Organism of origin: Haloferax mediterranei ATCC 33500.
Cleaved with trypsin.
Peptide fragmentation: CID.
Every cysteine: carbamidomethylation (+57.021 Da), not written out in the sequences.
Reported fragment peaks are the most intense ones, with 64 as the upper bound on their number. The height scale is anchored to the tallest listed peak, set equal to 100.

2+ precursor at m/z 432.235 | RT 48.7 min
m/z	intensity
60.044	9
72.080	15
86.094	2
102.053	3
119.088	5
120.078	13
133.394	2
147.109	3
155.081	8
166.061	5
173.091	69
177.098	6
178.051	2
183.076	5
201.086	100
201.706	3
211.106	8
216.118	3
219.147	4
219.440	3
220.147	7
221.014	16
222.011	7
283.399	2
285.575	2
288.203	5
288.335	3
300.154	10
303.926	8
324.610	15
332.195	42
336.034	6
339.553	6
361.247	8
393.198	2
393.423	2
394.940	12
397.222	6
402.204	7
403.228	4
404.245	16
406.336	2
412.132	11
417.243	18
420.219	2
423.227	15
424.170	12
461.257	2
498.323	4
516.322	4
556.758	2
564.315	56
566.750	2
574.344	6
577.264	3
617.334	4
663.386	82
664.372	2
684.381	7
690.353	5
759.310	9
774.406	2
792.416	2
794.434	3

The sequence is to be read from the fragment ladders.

Precursor neutral mass is 862.455 Da (m/z 432.235, charge state 2+).

Here is the y series, read from the C-terminus and starting from water plus a proton (19.018):
y2 288.203: +269.185 = a gap consistent with L/I + R
y3 417.243: +129.040 = E
y4 564.315: +147.072 = F
y5 663.386: +99.071 = V
y6 792.416: +129.030 = E
Interval from the last y ion to the full peptide (MH+): 71.05 = A

b series, read from the N-terminus, beginning at a proton (1.007):
b2 201.086: +200.079 = a gap consistent with A + E
b3 300.154: +99.068 = V

Partial sequence: AEVFE(269.185 Da).

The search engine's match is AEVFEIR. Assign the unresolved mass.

- IR: calculated 269.185, observed 269.185
Calculated mass 862.455 Da; observed 862.455 Da.

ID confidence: 0.99
Labelled peaks: imm(V) 72.080 | imm(L/I) 86.094 | imm(E) 102.053 | imm(F) 120.078 | a2 173.091 | b2-18 183.076 | b2 201.086 | y2 288.203 | b3 300.154 | y5(2+) 332.195 | y3 417.243 | parent-18(2+) 423.227 | y4 564.315 | y5 663.386 | y6-18 774.406 | y6 792.416